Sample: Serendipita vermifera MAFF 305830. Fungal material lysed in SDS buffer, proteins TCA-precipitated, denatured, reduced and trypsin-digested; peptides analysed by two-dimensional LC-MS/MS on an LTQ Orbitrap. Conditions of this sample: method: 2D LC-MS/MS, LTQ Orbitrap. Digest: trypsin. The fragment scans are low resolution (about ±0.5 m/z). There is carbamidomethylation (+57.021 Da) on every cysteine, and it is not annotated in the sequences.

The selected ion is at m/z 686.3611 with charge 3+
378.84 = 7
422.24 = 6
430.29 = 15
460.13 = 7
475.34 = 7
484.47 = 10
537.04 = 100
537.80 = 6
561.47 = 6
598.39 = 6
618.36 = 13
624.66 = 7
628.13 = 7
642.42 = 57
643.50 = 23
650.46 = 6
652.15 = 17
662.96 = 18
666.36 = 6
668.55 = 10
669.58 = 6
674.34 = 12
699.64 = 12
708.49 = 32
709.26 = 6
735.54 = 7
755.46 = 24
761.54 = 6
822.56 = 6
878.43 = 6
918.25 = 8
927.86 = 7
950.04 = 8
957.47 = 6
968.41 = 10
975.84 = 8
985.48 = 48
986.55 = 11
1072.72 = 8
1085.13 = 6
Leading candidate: GSSGPLHVSYPGYLPEIVGK - 99%
Modified residues: none
Elemental formula: C95H145N23O28
Monoisotopic mass: 2056.0629 Da
Precursor error: -0.7 ppm
Explained intensity: 66%
Bond coverage: 5 of 19
Protein match: GMC oxidoreductase (M408DRAFT_23834, A0A0C3B8J7)
Observed mass: 2056.061 Da
Order not fixed by the main ion series: G1-V8, P11-Y13, P15-K20
Ions assigned:
ion	m/z
y_6	642.42
y_7	755.46
y_10	1072.72
y_10^2	537.04
b_8	735.54
b_9	822.56
b_10	985.48
b_13^2	652.15
b_14^2	708.49
b_10-H2O^2	484.47
b_12-H2O^2	561.47
b_14-H2O^2	699.64
y_11^2 or b_7-H2O	618.36
y_6 M+1	643.50
b_10 M+1	986.55